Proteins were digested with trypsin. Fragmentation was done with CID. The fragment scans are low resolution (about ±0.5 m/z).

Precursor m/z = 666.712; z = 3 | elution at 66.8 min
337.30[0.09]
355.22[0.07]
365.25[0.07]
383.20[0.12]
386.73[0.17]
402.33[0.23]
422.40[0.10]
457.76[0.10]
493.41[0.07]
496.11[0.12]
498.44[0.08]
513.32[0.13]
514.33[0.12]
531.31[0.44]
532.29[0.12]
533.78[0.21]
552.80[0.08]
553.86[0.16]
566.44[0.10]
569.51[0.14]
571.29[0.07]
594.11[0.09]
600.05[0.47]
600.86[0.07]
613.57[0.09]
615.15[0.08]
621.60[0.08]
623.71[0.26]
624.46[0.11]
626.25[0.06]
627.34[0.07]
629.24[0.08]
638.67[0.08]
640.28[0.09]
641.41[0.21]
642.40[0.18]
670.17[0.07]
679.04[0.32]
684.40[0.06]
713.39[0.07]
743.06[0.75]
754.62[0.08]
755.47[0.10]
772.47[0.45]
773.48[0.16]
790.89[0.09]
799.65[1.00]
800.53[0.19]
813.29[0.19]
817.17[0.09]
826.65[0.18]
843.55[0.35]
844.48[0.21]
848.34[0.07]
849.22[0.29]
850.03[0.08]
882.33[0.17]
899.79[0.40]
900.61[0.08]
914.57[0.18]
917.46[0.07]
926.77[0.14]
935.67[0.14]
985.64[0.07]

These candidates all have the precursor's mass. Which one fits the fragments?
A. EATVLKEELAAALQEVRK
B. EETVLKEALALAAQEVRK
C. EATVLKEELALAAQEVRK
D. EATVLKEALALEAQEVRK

Option A: EATVLKEELAAALQEVRK.

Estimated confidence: 0.99
Assigned peaks:
383.20	b4-H2O
402.33	y3
422.40	y7²⁺
457.76	y8²⁺
493.41	y9²⁺
498.44	b9-H2O²⁺
513.32	y4-H2O
531.31	y4
532.29	y4+i
569.51	b11-H2O²⁺
600.05	y16³⁺
641.41	y5-H2O
679.04	y12²⁺
743.06	y13²⁺
755.47	y6-NH3
772.47	y6
773.48	y6+i
799.65	y14²⁺
843.55	y7
844.48	y7+i
849.22	y15²⁺
899.79	y16²⁺
914.57	y8
926.77	b17²⁺
985.64	y9